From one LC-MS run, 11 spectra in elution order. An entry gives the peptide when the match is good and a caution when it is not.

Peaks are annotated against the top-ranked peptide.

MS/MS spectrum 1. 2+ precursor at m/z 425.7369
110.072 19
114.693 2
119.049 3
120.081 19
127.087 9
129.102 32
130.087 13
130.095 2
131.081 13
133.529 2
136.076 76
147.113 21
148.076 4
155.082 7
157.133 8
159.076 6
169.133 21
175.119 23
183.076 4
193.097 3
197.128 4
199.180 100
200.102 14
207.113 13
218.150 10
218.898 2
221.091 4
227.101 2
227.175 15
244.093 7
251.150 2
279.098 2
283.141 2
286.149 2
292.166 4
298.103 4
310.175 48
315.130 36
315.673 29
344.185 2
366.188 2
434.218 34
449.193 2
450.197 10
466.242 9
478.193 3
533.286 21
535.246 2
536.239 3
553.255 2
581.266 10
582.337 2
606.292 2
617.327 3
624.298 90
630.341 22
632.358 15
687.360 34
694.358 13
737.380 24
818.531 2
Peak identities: y1 147.113; y2 310.175; y4 553.255; y5 624.298; y6 737.380; b2 227.175; y1-18 129.102; y1-17 130.087; y2-18 292.166; y4-18 535.246; y4-17 536.239; y5-18 606.292; a2 199.180; internal-AQ 200.102; internal-QD 244.093; internal-DY 279.098; internal-AQD 315.130; internal-AQDY 478.193; Y immonium 136.076
Suggested sequence: LIAQDYK
How sure: weak
Competing matches: LLAQDYK, very weak
Apparently also in the isolation window: YGPVMQR/2 at m/z 425.72, with y1 175.119; b2 221.091; y3 434.218; y4 533.286; y5 630.341; y6 687.360

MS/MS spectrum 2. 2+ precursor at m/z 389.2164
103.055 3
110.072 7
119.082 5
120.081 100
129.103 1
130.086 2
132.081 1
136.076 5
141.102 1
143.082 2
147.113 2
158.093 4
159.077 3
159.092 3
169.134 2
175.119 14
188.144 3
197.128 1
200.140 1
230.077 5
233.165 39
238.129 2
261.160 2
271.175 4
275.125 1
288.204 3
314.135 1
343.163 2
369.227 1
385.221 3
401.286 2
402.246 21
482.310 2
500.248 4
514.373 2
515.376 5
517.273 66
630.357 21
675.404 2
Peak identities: none made
Suggested sequence: unidentified

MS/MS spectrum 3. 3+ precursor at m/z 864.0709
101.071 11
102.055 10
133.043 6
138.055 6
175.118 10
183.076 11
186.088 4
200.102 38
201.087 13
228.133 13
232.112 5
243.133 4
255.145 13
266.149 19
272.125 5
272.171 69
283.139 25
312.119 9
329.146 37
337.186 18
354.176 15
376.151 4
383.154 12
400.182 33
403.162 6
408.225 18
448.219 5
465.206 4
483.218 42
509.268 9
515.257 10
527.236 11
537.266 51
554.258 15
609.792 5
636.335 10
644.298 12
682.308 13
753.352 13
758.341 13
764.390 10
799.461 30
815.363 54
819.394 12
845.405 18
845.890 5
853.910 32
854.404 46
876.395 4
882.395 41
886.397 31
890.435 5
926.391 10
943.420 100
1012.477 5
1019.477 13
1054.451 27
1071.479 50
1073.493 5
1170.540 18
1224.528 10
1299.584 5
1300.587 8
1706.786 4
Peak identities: none made
Suggested sequence: unidentified

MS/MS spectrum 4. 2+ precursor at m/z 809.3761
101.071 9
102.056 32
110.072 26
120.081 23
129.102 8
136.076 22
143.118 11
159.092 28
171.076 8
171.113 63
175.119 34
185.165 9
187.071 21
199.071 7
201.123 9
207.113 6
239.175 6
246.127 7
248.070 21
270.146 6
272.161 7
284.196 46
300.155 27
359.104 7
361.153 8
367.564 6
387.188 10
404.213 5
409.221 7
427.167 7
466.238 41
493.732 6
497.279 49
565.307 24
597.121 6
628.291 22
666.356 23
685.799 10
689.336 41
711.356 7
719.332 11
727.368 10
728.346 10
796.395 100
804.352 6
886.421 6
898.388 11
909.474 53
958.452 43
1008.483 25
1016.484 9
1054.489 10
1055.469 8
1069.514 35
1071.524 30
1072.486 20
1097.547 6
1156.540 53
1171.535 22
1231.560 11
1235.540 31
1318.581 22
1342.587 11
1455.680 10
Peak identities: none made
Suggested sequence: no confident match

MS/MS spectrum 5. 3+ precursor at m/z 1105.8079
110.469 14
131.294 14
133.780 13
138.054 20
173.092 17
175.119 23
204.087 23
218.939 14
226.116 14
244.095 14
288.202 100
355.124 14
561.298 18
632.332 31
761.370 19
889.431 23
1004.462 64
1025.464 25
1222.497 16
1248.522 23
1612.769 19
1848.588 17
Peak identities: none made
Suggested sequence: not identified

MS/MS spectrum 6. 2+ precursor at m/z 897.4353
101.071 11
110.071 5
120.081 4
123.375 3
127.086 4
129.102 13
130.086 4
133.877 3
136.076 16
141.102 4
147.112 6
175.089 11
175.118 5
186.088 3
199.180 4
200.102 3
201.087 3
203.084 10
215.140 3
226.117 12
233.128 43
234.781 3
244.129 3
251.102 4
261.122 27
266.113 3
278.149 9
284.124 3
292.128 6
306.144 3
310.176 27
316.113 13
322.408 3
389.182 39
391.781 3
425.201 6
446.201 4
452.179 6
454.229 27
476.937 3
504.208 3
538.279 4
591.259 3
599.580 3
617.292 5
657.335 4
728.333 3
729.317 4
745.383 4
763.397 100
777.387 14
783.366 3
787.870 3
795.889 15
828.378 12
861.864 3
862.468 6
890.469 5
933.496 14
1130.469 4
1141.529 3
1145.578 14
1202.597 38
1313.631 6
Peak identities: none made
Suggested sequence: not identified

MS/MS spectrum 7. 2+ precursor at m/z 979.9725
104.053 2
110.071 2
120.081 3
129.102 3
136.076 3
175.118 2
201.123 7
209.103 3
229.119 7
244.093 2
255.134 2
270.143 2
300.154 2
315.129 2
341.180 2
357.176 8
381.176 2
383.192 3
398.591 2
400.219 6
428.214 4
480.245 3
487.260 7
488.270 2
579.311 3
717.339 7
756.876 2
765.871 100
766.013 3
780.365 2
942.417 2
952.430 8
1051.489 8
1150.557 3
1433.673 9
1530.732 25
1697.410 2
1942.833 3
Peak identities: none made
Suggested sequence: no reliable match

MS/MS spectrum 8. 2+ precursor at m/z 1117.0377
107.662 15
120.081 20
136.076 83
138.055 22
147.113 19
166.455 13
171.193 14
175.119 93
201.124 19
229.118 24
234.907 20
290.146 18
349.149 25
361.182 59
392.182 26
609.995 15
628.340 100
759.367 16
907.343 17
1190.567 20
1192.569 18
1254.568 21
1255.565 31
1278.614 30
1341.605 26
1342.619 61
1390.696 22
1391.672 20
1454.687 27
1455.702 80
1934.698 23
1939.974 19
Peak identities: none made
Suggested sequence: no peptide assigned

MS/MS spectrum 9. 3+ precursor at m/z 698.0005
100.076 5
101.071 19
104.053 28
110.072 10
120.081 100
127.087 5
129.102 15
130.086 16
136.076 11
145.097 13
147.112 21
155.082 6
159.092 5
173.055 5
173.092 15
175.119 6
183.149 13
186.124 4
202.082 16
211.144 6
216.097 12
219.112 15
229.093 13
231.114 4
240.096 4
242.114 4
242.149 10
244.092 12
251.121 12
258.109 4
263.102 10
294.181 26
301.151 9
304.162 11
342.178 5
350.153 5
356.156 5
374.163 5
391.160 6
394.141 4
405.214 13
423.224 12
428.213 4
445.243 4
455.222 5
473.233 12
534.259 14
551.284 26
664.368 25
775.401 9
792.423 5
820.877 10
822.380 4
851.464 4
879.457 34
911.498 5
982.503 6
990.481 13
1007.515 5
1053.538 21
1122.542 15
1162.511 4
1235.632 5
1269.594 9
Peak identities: none made
Suggested sequence: not identified

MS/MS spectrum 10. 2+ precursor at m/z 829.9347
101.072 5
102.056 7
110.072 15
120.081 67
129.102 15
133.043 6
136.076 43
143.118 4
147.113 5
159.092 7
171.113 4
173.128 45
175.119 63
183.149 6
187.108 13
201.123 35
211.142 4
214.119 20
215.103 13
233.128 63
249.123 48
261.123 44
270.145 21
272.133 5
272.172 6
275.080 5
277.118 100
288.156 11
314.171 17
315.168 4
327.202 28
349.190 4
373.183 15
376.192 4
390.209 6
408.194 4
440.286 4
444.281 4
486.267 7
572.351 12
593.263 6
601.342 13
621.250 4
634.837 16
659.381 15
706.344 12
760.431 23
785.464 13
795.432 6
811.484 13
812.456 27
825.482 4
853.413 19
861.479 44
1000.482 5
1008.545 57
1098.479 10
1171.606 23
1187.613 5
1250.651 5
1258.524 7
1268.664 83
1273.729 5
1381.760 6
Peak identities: none made
Suggested sequence: not identified
Seems to contain ions of: FEIPYFTTSGIQVR/2 at m/z 829.43, with y1 175.119; b2 277.118; y5 572.351; y6 659.381; y7 760.431; y8 861.479; y9 1008.545; y10 1171.606; y11 1268.664

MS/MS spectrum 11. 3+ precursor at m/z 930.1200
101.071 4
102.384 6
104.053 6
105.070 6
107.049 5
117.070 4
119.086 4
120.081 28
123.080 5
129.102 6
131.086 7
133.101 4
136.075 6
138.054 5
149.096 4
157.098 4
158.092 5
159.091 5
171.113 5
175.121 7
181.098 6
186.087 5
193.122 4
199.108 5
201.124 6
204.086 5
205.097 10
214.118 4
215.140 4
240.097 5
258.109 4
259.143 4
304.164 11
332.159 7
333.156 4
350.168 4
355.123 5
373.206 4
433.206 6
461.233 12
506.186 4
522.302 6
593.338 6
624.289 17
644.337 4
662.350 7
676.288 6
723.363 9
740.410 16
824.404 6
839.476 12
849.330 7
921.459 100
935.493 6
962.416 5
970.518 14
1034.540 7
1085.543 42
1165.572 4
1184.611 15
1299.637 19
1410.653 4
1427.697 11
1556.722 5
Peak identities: y1 175.121; y5 624.289; y6 723.363; y7 824.404; y8 921.459; y8^2+ 461.233; y9 1034.540; y10 1165.572; b3 350.168; b6 662.350; y1-17 158.092; b3-18 332.159; b6-18 644.337; internal-GQF 333.156; internal-FNED 506.186; Q immonium 101.071; M immonium 104.053; F immonium 120.081
Suggested sequence: TTFVNVIASGQFNEDMIPTVGFNMR
How sure: strong
Apparently also in the isolation window: FGVEQDVDMVFASFIR/2 at m/z 930.45, with b2 205.097; b3 304.164; b4 433.206; y4 522.302; y5 593.338; b6 676.288; y6 740.410; y7 839.476; y8 970.518; y9 1085.543; y10 1184.611; y11 1299.637; y12 1427.697

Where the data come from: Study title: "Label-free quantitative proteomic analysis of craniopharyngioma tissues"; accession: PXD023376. The specimen is from Homo sapiens. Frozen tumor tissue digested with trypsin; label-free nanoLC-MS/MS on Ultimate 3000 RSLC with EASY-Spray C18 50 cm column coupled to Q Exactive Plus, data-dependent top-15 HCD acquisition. The sample: material: tumor tissue; clinical group: papillary craniopharyngioma. The digestion used trypsin. Acquired on Q Exactive Plus with HCD.